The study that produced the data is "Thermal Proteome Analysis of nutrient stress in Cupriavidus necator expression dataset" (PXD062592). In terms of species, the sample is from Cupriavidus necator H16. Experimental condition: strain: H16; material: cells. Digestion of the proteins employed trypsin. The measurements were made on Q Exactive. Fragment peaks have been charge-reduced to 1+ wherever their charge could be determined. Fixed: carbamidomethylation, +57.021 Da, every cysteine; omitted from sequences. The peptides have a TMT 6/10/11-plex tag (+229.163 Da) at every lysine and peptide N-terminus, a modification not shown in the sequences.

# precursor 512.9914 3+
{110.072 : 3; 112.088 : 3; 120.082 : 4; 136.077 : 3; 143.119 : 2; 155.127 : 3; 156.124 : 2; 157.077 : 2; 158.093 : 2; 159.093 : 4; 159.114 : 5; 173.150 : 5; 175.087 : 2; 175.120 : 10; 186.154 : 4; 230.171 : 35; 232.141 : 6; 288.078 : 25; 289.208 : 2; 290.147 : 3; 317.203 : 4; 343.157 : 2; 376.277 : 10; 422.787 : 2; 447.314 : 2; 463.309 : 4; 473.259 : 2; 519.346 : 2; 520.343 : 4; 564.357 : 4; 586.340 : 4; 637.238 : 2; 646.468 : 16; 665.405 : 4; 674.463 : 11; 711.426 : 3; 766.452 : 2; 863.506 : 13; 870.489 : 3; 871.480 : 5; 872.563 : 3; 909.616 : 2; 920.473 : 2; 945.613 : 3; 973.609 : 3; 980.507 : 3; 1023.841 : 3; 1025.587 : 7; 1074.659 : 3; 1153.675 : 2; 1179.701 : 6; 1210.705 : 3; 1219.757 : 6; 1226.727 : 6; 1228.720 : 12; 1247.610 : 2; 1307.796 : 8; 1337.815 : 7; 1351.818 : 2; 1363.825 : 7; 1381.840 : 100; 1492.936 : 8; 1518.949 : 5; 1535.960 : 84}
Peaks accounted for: [(376.277, "y1 +K"), (463.309, "y2 +S"), (564.357, "y3 +T"), (665.405, "y4 +T"), (766.452, "y5 +T"), (863.506, "y6 +P"), (317.203, "b1 +S"), (674.463, "b2 +K"), (872.563, "b4 +PT"), (973.609, "b5 +T"), (1074.659, "b6 +T"), (289.208, "a1"), (646.468, "a2"), (945.613, "a5"), (230.171, "whole tag")]
Peptide: SKPTTTSK
Probability: 98%
Precursor error: +2.1 ppm | Intensity explained: 23% | Backbone bonds with an ion: 7 of 7 | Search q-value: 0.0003 | Observed mass: 1535.952 Da | Termini: one end was not made by the enzyme | Residues whose order the peaks leave open: none